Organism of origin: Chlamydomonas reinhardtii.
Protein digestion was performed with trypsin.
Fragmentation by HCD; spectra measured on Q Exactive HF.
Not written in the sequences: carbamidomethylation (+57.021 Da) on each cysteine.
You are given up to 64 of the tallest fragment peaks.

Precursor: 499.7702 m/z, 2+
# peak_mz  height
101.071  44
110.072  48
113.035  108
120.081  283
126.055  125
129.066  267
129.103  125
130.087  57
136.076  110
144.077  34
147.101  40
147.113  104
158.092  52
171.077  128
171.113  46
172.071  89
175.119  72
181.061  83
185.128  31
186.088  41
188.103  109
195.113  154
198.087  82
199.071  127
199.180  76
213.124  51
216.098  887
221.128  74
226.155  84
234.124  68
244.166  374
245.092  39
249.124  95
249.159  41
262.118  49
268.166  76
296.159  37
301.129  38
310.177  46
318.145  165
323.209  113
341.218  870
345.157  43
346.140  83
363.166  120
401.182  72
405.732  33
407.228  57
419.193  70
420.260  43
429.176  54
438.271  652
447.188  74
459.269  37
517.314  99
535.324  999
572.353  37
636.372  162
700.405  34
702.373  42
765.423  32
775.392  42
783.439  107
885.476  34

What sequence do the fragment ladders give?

A precursor at m/z 499.7702 with charge 2+ means a neutral mass of 997.526 Da.

y ladder (C-terminus first), start = water + proton (19.018):
y1 147.113: +128.095 = K
y2 244.166: +97.053 = P
y3 341.218: +97.052 = P
y4 438.271: +97.053 = P
y5 535.324: +97.053 = P
y6 636.372: +101.048 = T
y7 783.439: +147.067 = F
MH+ - last y ion: 215.09 = a gap consistent with N + T, or Q + S

b ions: N-terminus first, starting mass one proton (1.007):
b2 216.098: +215.091 = a gap consistent with N + T, or Q + S
b3 363.166: +147.068 = F

So far the sequence reads <gap 215.091>FTPPPPK, with masses in place of the unread parts.

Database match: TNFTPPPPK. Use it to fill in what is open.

Gap 215.091 -> TN (215.091)
The whole peptide comes to 997.523 Da, against 997.526 measured.

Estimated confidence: firm
Explained peaks: 120.081 F immonium, 129.103 y(1)-18, 130.087 y(1)-17, 147.113 y(1), 188.103 a(2), 195.113 int PP, 198.087 b(2)-18, 199.071 b(2)-17, 216.098 b(2), 221.128 int FT-28, 226.155 y(2)-18, 234.124 int NF-28, 244.166 y(2), 249.124 int FT, 262.118 int NF, 268.166 y(5)(2+), 296.159 int TPP, 310.177 y(6)-17(2+), 323.209 y(3)-18, 341.218 y(3), 345.157 b(3)-18, 346.140 b(3)-17, 363.166 b(3), 420.260 y(4)-18, 438.271 y(4), 447.188 b(4)-17, 535.324 y(5), 636.372 y(6), 765.423 y(7)-18, 783.439 y(7)